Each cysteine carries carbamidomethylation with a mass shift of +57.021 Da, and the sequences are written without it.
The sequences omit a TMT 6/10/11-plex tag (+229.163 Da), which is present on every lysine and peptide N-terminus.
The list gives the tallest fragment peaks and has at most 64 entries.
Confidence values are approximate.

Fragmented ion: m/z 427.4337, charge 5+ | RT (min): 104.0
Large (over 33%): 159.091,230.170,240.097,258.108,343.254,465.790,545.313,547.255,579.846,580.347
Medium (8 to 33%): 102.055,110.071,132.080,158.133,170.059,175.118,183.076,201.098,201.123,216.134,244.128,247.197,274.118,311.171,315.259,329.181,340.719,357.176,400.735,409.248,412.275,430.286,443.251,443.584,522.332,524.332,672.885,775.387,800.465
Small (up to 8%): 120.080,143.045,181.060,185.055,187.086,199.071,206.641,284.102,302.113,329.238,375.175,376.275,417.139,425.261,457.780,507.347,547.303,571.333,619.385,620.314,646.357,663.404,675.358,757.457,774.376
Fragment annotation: 175.118 is y1 +R, 425.261 is y3 +HL, 524.332 is y4 +V, 340.719 is y5++ +R, 409.248 is y6++ +H, 465.790 is y7++ +I, 522.332 is y8++ +I, 579.846 is y9++ +D, 672.885 is y10++ +W, 343.254 is b1 +I, 430.286 is b2 +S, 545.313 is b3 +D, 663.404 is y5-NH3, 800.465 is y6-NH3, 400.735 is y6-NH3++, 571.333 is y9-NH3++, 412.275 is b2-H2O, 315.259 is a1, 417.139 is internal-DWD, 102.055 is imm(E), 110.071 is imm(H), 159.091 is imm(W), 230.170 is intact tag, 580.347 is y9++ M+1
Proposed sequence: ISDEDWDIIHRVHLR
P(correct): 99%
PTMs: only the fixed ones | Chemical formula: C92[13C]4H150N27[15N]O27 | Calculated monoisotopic mass: 2132.1330 Da | Share of listed intensity explained: 50% | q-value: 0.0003 | Protein match: Hydroxysteroid 17-beta dehydrogenase 4 (HSD17B4, A0ABI7YI61) | Location: 140-154 | Species: Felis catus | Observed mass: 2132.132 Da | Residues the ladder does not order: E4-D5, H13-L14

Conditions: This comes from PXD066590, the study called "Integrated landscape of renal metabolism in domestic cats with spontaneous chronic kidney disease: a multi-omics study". Sample species: Felis catus. Digestion: trypsin. Instrument used: Orbitrap Fusion Lumos.